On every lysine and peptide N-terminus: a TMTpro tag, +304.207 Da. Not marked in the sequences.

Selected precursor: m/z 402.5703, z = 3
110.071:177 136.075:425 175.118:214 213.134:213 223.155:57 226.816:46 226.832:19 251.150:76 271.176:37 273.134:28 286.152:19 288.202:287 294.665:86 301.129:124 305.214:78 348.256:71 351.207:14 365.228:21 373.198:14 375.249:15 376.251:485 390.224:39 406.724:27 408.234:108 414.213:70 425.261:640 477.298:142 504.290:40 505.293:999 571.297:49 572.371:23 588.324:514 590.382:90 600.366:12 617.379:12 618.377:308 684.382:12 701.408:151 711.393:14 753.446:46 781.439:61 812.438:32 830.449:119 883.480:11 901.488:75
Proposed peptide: AELYHLR
Match confidence: very high
Molecular formula: C49[13C]7H89N13[15N]2O14
Theoretical neutral mass: 1204.6889 Da
Precursor error: +0.1 ppm
Backbone bonds with an ion: 6 of 6
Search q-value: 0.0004
Peak identities:
110.071,H immonium
136.075,Y immonium
175.118,y1
213.134,y3^2
223.155,int HL-CO
251.150,int HL
271.176,y2-NH3
273.134,int YH-CO
286.152,y4-NH3^2
288.202,y2
294.665,y4^2
301.129,int YH
305.214,tag ion
348.256,a1
351.207,y5^2
376.251,b1
406.724,y6-H2O^2
408.234,y3-NH3
414.213,int LYH
425.261,y3
477.298,a2
505.293,b2
571.297,y4-NH3
588.324,y4
590.382,a3
600.366,b3-H2O
618.377,b3
684.382,y5-NH3
701.408,y5
753.446,a4
781.439,b4
812.438,y6-H2O
830.449,y6

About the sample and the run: The peptides come from proteins digested with trypsin. The data come from Orbitrap Fusion Lumos.